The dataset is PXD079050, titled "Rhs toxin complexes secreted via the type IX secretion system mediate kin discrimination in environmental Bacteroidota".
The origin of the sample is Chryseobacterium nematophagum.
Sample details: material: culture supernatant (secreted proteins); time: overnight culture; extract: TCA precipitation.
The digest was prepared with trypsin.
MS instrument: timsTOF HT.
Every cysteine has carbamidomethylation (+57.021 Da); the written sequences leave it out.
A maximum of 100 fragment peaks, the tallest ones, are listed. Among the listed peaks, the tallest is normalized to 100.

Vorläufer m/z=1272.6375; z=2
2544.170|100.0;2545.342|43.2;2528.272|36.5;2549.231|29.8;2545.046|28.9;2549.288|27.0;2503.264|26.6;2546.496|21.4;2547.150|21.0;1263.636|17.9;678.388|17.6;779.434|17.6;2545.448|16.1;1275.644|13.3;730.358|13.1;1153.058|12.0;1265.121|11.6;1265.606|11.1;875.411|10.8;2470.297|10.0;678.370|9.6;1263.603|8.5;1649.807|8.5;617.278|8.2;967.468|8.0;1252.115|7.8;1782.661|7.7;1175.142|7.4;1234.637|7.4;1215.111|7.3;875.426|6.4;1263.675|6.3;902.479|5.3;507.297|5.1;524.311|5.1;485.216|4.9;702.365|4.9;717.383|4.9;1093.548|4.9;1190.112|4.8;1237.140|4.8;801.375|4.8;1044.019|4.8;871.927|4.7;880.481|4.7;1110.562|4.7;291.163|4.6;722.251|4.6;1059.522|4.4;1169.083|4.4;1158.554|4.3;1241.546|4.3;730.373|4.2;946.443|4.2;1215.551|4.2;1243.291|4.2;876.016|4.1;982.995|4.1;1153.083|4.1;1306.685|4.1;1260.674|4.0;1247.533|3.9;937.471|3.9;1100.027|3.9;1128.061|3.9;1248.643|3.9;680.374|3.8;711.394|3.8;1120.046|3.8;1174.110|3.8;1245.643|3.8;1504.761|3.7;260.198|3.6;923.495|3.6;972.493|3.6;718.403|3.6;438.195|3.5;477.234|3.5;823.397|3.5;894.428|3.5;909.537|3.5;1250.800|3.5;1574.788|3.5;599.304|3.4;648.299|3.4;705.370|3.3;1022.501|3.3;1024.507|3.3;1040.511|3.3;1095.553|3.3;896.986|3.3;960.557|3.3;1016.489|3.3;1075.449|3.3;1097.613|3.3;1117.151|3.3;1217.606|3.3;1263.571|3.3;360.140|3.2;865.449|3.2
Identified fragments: 524.311 = y4 | 678.388 = y6 +PG | 779.434 = y7 +T | 1504.761 = y13 | 360.140 = b3 +ETE | 617.278 = b5 +KE | 730.358 = b6 +L | 1040.511 = b8 +YF | 875.411 = b7-H2O | 1022.501 = b8-H2O | 702.365 = a6 | 1263.636 = p-H2O²⁺
Suggested sequence: ETEKELYFSFTNYITPGTIYK
Confidence: 0.90
Modifications: none | Molecular formula: C120H174N24O37 | Bond coverage: 7 of 20